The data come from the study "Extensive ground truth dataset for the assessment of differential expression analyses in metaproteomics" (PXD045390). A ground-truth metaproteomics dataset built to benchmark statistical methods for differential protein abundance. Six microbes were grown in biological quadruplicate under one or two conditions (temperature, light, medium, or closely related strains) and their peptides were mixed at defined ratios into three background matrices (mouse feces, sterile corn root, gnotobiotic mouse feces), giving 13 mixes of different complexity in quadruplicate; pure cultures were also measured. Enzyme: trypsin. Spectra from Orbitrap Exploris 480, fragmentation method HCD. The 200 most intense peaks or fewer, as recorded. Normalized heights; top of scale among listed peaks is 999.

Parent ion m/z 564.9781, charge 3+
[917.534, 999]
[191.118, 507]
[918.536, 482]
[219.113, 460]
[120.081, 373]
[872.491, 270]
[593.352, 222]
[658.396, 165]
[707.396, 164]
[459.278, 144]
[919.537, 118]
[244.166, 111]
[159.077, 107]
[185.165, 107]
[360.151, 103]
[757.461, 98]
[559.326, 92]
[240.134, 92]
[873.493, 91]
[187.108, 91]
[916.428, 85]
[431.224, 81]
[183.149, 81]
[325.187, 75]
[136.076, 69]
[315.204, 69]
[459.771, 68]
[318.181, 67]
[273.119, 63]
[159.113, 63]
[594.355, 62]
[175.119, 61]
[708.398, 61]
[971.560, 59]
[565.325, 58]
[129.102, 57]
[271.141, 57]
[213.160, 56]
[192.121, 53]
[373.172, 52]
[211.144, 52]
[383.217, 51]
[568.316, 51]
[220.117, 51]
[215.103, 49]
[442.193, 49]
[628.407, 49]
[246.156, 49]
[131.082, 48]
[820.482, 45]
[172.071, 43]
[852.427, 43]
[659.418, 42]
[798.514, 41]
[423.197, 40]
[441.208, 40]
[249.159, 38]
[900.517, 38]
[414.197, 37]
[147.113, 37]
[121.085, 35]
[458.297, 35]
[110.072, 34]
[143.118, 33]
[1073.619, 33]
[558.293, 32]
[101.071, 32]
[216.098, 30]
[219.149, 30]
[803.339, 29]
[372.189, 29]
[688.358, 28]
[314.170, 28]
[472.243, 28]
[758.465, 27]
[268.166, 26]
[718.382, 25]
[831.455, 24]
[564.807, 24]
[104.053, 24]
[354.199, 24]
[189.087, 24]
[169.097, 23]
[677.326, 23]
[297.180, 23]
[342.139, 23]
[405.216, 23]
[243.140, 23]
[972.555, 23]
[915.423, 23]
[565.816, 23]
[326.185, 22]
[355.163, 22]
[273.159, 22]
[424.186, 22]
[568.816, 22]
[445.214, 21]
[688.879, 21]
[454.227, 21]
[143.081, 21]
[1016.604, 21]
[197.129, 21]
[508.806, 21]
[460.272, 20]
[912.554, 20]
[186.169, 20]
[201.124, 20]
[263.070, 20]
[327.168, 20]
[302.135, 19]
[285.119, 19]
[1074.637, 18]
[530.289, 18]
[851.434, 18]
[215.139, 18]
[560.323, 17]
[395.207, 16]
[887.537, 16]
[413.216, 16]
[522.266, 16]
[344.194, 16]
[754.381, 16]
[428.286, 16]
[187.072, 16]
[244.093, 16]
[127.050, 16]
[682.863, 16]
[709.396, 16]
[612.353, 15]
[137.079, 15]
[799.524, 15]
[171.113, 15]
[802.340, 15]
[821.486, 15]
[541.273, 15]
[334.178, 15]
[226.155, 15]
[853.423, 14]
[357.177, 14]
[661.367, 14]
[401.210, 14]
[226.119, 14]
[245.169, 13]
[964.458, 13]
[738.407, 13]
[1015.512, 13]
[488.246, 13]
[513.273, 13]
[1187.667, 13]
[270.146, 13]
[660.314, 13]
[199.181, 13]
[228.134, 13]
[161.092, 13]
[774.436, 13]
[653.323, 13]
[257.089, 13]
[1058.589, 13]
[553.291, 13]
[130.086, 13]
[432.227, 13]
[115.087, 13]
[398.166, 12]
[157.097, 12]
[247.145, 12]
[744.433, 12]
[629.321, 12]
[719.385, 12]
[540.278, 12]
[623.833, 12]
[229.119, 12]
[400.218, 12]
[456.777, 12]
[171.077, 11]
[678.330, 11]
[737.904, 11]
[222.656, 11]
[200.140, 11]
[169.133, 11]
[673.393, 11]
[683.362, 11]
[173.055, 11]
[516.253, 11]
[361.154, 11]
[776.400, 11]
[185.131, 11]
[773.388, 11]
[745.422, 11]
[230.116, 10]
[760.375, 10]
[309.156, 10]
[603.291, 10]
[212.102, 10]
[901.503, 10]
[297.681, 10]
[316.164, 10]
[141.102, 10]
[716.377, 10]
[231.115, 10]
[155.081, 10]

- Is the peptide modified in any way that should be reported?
  No, none to report.

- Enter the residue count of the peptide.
  Residue count: 16.

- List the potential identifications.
  1. AFVSTNGVPINPLHAR, 99%

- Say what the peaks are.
  imm H 110.072, imm F 120.081, imm F isotope 121.085, int. GV-CO 129.102, int. GV 157.097, int. VS-CO 159.113, int. ST-CO 161.092, int. VS-H2O 169.097, int. VP-CO 169.133, int. ST-H2O 171.077, int. NG 172.071, y1 175.119, int. PI-CO 183.149, int. VS 187.108, int. ST 189.087, a2 191.118, a2 isotope 192.121, int. VP 197.129, int. IN-CO 200.140, int. PI 211.144, int. NP 212.102, int. TN 216.098, b2 219.113, int. FV-CO 219.149, b2 isotope 220.117, int. IN 228.134, y2 246.156, int. FV 247.145, int. NGV 271.141, int. TNG 273.119, y5++ 297.180, y5++ isotope 297.681, int. FVS-H2O 316.164, b3 318.181, int. PIN 325.187, int. FVS 334.178, y6++ 354.199, int. STNG 360.151, int. STNG isotope 361.154, int. TNGV 372.189, y3 383.217, b4 405.216, b5-H2O 488.246, y9++ 508.806, y5 593.352, y5 isotope 594.355, b7 677.326, b7 isotope 678.330, y6 707.396, y6 isotope 708.398, y6 2nd isotope 709.396, y14++ 737.904, y14++ isotope 738.407, b8 776.400, y7 820.482, y7 isotope 821.486, y8-NH3 900.517, y8 917.534, y8 isotope 918.536, y8 2nd isotope 919.537, y9 1016.604, y10 1073.619, y11 1187.667
Looks chimeric with: ASVDVVMIAPK/2 at m/z 565.32, with y1 147.113, b2 159.077, y2 244.166, y3 315.204, b4 373.172, y4 428.286, b5 472.243, y5 559.326, y6 658.396, y7 757.461, y8 872.491, y9 971.560, y10 1058.589